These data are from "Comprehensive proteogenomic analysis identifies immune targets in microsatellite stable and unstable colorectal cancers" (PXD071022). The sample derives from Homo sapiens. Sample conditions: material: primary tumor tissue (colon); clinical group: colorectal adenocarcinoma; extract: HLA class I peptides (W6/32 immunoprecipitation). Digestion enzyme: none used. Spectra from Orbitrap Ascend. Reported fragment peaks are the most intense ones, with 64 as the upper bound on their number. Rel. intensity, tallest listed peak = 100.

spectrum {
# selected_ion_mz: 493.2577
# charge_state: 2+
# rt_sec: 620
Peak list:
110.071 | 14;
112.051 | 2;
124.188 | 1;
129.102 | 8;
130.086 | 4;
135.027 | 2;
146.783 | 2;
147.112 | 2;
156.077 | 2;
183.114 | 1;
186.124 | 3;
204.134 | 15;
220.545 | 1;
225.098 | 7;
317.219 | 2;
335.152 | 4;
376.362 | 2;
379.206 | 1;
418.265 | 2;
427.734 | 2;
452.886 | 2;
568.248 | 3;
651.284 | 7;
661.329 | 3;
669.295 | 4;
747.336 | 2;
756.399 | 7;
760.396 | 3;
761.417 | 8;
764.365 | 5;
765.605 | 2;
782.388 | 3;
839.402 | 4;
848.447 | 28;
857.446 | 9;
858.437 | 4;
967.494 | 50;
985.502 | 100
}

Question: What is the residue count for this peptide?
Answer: 9 residues in total.

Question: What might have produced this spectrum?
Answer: HSNTQTLGK (99%)

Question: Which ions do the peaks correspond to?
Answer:
m/z 110.071: imm(H)
m/z 129.102: y1-H2O
m/z 130.086: y1-NH3
m/z 147.112: y1
m/z 186.124: y2-H2O
m/z 204.134: y2
m/z 225.098: b2
m/z 317.219: y3
m/z 335.152: b6 2+
m/z 418.265: y4
m/z 568.248: b5
m/z 651.284: b6-H2O
m/z 669.295: b6
m/z 761.417: y7
m/z 764.365: b7-H2O
m/z 839.402: b8
m/z 848.447: y8
m/z 985.502: p

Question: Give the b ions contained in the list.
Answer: b2, b5, b6 and b8.

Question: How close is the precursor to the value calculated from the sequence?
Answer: Since the calculated m/z is 493.2567, the error works out to +2.0 ppm.

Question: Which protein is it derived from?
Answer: La-related protein 1 (LARP1, Q6PKG0), residues 1088 to 1096.

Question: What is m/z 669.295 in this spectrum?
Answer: Identity of m/z 669.295: b6 - the first 6 residues (HSNTQT), charge 1+.